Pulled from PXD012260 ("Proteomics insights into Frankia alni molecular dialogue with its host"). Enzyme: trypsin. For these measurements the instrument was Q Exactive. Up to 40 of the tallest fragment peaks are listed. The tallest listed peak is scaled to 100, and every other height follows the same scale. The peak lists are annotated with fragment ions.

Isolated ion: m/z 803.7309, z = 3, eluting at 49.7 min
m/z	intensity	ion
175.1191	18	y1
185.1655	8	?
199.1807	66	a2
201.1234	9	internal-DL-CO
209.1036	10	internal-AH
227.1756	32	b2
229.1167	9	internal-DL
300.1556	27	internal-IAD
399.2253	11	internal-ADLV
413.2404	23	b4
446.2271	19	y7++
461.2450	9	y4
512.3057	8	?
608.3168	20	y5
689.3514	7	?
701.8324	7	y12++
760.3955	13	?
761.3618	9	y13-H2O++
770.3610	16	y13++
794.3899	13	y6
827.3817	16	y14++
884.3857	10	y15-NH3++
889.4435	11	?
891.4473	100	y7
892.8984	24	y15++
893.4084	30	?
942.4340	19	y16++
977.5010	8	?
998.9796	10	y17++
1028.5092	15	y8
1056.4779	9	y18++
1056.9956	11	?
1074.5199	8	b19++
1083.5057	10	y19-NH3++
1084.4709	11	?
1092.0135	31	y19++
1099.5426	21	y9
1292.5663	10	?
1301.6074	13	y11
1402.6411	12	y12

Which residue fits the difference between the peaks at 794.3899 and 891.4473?
Observed difference: 97.0574. Matching residue: proline (P). Residue mass: 97.0528.

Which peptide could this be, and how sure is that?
{"IIADLVMNHTSDAHPWFQASR": "99%"}